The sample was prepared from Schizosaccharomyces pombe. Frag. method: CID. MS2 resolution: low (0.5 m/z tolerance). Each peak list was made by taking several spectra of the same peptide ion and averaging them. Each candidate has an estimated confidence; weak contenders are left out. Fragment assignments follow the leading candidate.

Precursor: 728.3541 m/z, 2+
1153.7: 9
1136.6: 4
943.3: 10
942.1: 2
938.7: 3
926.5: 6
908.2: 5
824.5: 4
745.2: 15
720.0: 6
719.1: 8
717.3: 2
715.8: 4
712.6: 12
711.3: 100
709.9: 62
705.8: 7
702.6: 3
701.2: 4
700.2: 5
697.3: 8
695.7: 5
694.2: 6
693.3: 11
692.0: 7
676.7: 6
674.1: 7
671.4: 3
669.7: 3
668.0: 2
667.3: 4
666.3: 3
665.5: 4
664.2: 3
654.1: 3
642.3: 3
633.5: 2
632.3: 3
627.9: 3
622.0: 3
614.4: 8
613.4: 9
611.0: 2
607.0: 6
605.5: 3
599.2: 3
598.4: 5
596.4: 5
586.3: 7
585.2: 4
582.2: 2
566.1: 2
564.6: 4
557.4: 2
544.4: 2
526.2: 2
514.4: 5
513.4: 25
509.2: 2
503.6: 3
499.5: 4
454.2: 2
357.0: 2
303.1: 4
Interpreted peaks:
303.1  y2
513.4  y4
514.4  y4 M+1
596.4  y5-H2O
632.3  b5
693.3  y6-H2O
694.2  y6-H2O M+1
711.3  y6
745.2  b6
943.3  b8
1136.6  b10-NH3
1153.7  b10
What it could be: {"NEC(cam)NNLPTPIQR": 0.99}
Modified residues: carbamidomethylation on C3
Calculated mass: 1454.6936 Da
Backbone bonds with an ion: 4 of 11
Protein match: Uncharacterized WD repeat-containing protein C12G12.01c (SPAC12G12.01c, Q09866)
Location: 792-803
Order taken from the database: N1-N5, P7-T8, P9-I10, Q11-R12